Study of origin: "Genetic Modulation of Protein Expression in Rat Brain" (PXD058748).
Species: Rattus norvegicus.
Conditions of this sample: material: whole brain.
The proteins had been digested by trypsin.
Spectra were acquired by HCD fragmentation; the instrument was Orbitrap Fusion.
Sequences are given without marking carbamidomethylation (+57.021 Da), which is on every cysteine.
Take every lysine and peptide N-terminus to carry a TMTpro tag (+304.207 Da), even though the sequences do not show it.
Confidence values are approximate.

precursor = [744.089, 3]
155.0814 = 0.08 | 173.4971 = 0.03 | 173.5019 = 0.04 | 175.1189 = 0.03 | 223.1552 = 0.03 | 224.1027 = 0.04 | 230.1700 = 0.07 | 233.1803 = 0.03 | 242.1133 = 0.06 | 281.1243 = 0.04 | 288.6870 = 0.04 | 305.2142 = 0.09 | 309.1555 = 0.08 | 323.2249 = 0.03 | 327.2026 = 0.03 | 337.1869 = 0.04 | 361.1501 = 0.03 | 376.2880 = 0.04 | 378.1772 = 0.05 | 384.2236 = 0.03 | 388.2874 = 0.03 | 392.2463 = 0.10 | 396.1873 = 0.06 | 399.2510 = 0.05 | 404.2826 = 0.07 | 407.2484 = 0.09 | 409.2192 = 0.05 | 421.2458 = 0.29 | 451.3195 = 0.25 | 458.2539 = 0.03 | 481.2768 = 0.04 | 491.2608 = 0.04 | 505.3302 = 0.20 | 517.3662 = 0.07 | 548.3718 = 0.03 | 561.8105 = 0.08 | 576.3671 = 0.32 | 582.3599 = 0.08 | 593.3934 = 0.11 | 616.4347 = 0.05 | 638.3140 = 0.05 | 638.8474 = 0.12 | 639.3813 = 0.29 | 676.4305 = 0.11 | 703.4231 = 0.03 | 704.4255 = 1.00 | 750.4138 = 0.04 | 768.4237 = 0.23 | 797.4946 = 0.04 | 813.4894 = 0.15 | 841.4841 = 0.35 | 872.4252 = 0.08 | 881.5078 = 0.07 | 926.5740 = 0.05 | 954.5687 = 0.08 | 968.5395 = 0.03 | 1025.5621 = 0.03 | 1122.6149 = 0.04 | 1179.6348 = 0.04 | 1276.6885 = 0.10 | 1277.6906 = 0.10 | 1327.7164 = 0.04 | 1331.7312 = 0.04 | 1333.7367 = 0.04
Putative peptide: SLAQHIPGPGSIEGMK
Confidence: 99%
Competing matches: n/a
Modified residues: only the fixed ones
Formula: C86[13C]14H166N22[15N]4O28S
Monoisotopic mass: 2229.2437 Da
Intensity explained: 76%
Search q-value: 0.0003
From protein: Syntaxin binding protein 5L (Stxbp5l, D3ZU84)
Protein positions: 1110-1125
Observed mass: 2229.245 Da
Stretches of unproven order: none
What each peak is: {"155.0814": "internal PG", "224.1027": "internal PGS-H2O", "242.1133": "internal PGS", "305.2142": "intact tag", "309.1555": "internal PGPG", "392.2463": "b1", "396.1873": "internal PGPGS", "421.2458": "b5^2", "451.3195": "y1", "505.3302": "b2", "548.3718": "a3", "561.8105": "y8^2", "576.3671": "b3", "582.3599": "y2", "638.8474": "y10^2", "639.3813": "y3", "676.4305": "a4", "704.4255": "b4", "750.4138": "y4-H2O", "768.4237": "y4", "813.4894": "a5", "841.4841": "b5", "881.5078": "y5", "926.5740": "a6", "954.5687": "b6", "968.5395": "y6", "1025.5621": "y7", "1122.6149": "y8", "1179.6348": "y9", "1276.6885": "y10", "1277.6906": "y10+i", "1331.7312": "b11-H2O"}